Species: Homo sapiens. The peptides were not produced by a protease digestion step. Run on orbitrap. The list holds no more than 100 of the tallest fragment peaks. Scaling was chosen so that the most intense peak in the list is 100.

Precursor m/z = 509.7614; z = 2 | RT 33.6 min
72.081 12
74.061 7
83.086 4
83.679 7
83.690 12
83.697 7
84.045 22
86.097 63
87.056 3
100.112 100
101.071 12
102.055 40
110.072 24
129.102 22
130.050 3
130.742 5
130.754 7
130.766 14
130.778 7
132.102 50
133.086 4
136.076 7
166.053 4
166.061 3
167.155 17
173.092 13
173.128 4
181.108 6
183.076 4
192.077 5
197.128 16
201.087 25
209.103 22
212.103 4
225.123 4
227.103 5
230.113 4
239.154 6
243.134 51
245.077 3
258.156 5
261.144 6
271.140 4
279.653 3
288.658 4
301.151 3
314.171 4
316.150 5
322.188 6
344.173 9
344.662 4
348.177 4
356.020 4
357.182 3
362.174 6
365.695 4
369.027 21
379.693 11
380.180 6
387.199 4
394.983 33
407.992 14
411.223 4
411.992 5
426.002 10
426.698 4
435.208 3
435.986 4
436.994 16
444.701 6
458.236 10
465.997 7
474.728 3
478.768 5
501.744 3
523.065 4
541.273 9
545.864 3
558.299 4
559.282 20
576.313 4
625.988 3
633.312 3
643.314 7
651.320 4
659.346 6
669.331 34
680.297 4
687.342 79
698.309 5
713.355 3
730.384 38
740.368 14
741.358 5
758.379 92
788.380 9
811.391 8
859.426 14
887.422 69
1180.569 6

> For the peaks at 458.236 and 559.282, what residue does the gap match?
The match is threonine (T): gap 101.046, residue mass 101.048.

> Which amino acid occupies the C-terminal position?
That is leucine or isoleucine (L/I).

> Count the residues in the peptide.
9 residues in total.

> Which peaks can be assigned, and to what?
758.379  b(7)
687.342  b(6)
887.422  b(8)
86.097  imm. L/I
243.134  y(2)-H2O
132.102  y(1)
102.055  imm. E
730.384  a(7)
669.331  b(6)-H2O
201.087  int. EA
84.045  imm. E-H2O
559.282  b(5)
740.368  b(7)-H2O
859.426  a(8)
173.092  int. AT
101.071  imm. Q
379.693  b(7)^2
458.236  b(4)
541.273  b(5)-H2O
344.173  b(6)^2
74.061  a(1)
659.346  a(6)
261.144  y(2)
258.156  b(2)
741.358  b(7)-NH3
183.076  int. EA-H2O
314.171  y(3)-H2O
387.199  b(3)
230.113  int. TQ
271.140  b(5)-H2O^2
212.103  int. TQ-H2O
435.208  b(8)-H2O^2
301.151  int. ATQ

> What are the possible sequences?
1) TREATQAEI, almost certain

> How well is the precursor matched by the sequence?
Error -0.8 ppm vs. calculated m/z 509.7618.

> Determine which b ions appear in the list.
b2, b3, b4, b5, b6, b7 and b8.

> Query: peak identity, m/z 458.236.
The ion b(4) gives the peak at m/z 458.236; it corresponds to the first 4 residues (TREA), charge 1+.

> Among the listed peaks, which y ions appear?
y1 and y2.